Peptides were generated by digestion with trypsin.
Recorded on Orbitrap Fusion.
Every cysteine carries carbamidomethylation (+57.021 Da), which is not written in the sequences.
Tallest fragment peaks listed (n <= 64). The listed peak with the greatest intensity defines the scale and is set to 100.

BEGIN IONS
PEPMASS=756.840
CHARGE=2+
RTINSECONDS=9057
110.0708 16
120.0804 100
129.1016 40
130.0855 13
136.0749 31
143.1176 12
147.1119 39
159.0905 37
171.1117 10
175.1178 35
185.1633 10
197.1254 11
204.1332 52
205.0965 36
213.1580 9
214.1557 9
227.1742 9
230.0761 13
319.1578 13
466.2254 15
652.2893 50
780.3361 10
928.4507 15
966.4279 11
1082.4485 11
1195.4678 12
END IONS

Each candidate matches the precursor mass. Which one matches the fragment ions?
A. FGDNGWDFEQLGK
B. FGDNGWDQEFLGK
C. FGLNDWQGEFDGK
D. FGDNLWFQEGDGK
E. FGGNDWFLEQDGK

C
For the b and y ions, the match counts are 3 for A, 3 for B, 7 for C, 5 for D and 4 for E.

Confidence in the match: 0.99
Labelled peaks:
  120.0804 Imm-F
  204.1332 y2
  652.2893 y6
  129.1016 y1-H2O
  147.1119 y1
  159.0905 Imm-W
  205.0965 b2
  466.2254 y4
  319.1578 y3
  130.0855 y1-NH3
  230.0761 internal ND
  143.1176 internal GL-CO
  966.4279 y8
  171.1117 internal GL